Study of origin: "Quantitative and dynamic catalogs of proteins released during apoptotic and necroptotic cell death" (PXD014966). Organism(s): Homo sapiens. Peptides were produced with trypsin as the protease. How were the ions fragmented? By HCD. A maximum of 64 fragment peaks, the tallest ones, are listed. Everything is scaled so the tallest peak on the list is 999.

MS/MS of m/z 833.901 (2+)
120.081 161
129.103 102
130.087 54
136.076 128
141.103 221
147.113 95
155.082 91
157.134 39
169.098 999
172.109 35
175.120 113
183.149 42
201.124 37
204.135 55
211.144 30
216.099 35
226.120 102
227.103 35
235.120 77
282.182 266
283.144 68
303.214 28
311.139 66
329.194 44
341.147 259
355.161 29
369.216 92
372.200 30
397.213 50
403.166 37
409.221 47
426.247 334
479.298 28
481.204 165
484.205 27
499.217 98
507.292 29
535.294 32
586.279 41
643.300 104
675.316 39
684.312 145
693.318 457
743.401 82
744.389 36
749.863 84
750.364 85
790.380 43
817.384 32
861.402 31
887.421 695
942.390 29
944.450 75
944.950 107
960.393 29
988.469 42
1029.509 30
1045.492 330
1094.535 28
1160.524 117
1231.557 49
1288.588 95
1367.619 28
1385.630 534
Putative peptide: PALPGADGTPFGC[Carbamidomethyl]PPGR (prob. 0.99)
Mods: carbamidomethylation on C13; Molecular formula: C73H111N21O22S; Calculated monoisotopic mass: 1665.7933 Da; Bonds covered: 13 of 16; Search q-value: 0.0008; Protein: Sterile alpha motif domain-containing protein 1 (SAMD1, Q6SPF0); Residues: 436-452; Taxon: Homo sapiens; Precursor neutral mass: 1665.787 Da; Residues whose order the peaks leave open: P1-A2, P10-F11, P15-G16
Peaks accounted for: 175.120: y1; 329.194: y3; 426.247: y4; 586.279: y5; 643.300: y6; 887.421: y8; 988.469: y9; 1045.492: y10; 1160.524: y11; 1231.557: y12; 1288.588: y13; 1385.630: y14; 693.318: y14^2; 749.863: y15^2; 169.098: b2; 282.182: b3; 507.292: b6; 409.221: y4-NH3; 1367.619: y14-H2O; 684.312: y14-H2O^2; 141.103: a2; 479.298: a6; 155.082: internal-PG; 183.149: internal-LP-CO; 211.144: internal-LP; 226.120: internal-PGA; 341.147: internal-PGAD; 499.217: internal-PGADGT; 120.081: imm. F; 750.364: y15^2+i